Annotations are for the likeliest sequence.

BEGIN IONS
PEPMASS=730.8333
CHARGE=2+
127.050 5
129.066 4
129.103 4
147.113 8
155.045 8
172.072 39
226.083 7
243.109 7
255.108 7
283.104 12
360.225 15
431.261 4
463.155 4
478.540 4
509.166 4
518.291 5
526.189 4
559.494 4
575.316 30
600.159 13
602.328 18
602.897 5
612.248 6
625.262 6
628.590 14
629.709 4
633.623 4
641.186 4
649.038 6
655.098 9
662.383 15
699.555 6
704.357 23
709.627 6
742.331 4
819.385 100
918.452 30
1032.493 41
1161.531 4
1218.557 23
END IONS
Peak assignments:
mz,ion
129.103,y1-H2O
147.113,y1
243.109,internal GQG
283.104,b3-H2O
518.291,y5
625.262,b7-NH3
704.357,y7
819.385,y8
Putative peptide: GENVGQGDGEGGEKK [fairly high]
Calculated mass: 1459.6539 Da
Bond coverage: 4 of 14
Protein: Uncharacterized protein (Tb06.3A7.480, Q585E0)
Protein positions: 846-860

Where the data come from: Biological source: Trypanosoma brucei. Sample conditions: material: cells; time: bloodstream form. Protease for the digest: trypsin. The instrument used was Q Exactive. Note that fragments of known charge are reported as if singly charged.